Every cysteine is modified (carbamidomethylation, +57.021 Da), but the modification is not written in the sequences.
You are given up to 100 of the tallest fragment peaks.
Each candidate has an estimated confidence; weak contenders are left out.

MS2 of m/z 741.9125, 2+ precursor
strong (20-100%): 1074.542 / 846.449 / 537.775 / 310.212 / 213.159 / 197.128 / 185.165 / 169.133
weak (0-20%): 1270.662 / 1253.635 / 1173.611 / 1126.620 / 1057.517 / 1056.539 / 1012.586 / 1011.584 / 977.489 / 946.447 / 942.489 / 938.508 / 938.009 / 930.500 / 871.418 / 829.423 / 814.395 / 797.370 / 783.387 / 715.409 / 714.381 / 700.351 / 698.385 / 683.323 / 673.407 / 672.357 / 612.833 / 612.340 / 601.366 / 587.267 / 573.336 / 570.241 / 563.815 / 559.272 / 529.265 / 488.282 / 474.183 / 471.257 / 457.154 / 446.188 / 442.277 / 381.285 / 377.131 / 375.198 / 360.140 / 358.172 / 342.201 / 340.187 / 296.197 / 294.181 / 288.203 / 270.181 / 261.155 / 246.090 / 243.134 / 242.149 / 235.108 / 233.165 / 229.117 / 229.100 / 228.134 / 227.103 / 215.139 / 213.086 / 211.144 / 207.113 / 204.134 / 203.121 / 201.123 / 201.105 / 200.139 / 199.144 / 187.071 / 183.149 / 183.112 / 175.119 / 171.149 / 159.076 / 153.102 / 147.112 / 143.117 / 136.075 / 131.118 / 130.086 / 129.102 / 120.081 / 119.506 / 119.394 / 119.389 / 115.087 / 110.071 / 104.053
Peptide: VLPVPMMNIINGGK
Reliability: moderate, 70%
Runners-up: VLPVPMMNILNGGK (very low, 30%)
Observed mass: 1481.810 Da
Marked peaks, assuming the first:
169.133 PV-CO internal
1074.542 y10
537.775 y10^2+
197.128 PV internal
185.165 a2
213.159 b2
846.449 y8
310.212 b3
201.105 PM-CO internal
229.100 PM internal
488.282 y5
375.198 y4
977.489 y9
1270.662 y12
587.267 PMMNI internal
474.183 PMMN internal
715.409 y7
211.144 LP internal
1057.517 y10-NH3
129.102 y1-H2O
183.149 LP-CO internal
261.155 y3
104.053 imm. M
360.140 PMM internal
601.366 y6
200.139 NI-CO internal
700.351 PMMNII internal
147.112 y1
1173.611 y11
228.134 NI internal
358.172 y4-NH3
698.385 y7-NH3
130.086 y1-NH3
246.090 MN internal
294.181 PVP internal
829.423 y8-NH3
204.134 y2
529.265 y10-NH3^2+
471.257 y5-NH3
1253.635 y12-NH3
377.131 MMN internal

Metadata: Sample conditions: organism: SEM1b microbial consortium (Ruminiclostridium thermocellum, Coprothermobacter proteolyticus, Methanothermobacter thermautotrophicus and others); material: cells from culture; medium: spruce cellulose medium; time: 13 h. Peptides were produced with trypsin as the protease. The instrument was Q Exactive, and the fragmentation method was HCD.